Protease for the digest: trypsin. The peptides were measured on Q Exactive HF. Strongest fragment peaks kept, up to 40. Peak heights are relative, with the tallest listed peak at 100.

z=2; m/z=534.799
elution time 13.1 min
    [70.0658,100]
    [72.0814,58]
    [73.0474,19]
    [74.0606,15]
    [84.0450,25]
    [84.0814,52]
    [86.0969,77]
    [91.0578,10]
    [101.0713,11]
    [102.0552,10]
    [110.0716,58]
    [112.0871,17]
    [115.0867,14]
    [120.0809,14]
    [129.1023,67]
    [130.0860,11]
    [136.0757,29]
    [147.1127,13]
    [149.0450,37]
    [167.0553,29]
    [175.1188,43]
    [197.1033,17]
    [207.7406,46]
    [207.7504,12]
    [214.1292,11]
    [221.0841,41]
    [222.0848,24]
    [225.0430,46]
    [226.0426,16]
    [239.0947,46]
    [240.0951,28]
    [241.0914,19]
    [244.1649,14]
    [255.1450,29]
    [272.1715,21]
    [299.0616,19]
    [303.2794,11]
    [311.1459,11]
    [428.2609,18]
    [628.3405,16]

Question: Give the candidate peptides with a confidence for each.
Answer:
1) GRNLAEGVPR (prob. 0.99)

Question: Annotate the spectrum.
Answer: 70.0658 imm P; 86.0969 imm L/I; 72.0814 imm V; 175.1188 y1; 255.1450 y2-17; 84.0450 imm E-18; 272.1715 y2; 428.2609 y4; 197.1033 b2-17; 112.0871 imm R-17; 628.3405 y6; 214.1292 b2; 311.1459 b3-17; 102.0552 imm E

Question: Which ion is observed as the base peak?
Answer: m/z 70.0658 is imm P: the immonium ion of proline.

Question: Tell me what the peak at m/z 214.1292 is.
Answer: m/z: 214.1292 | Ion: b2 | Description: the first 2 residues (GR), charge 1+

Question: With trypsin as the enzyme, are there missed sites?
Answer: The missed-cleavage count is 1, with no cut after R2.